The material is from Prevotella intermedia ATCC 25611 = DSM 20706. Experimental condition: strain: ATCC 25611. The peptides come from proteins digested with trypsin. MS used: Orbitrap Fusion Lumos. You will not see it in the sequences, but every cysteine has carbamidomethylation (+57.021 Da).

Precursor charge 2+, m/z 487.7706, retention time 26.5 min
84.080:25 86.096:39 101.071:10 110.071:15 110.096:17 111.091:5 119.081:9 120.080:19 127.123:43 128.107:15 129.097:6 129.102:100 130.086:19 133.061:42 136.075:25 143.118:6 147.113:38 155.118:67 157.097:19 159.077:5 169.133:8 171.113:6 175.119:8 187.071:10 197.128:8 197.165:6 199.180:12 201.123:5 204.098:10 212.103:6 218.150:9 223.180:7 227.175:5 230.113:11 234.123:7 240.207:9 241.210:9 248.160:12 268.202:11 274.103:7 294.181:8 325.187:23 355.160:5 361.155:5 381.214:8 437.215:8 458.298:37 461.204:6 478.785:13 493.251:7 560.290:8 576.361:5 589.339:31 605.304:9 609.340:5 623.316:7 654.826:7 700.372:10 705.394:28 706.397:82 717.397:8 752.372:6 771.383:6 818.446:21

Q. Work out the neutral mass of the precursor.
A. 973.527 Da, which is the difference m/z − 1.00728 multiplied by 2.

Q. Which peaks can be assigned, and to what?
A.
Imm-K-NH3	84.080
Imm-L/I	86.096
Imm-Q	101.071
a(2)	129.102
y(1)-NH3	130.086
y(1)	147.113
b(2)	157.097
y(2)	248.160
internal TQM	361.155
y(4)	458.298
y(5)	589.339
y(6)-NH3	700.372
y(6)	717.397
y(7)	818.446

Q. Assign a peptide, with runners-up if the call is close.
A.
1. GVTQMPLTK (99%)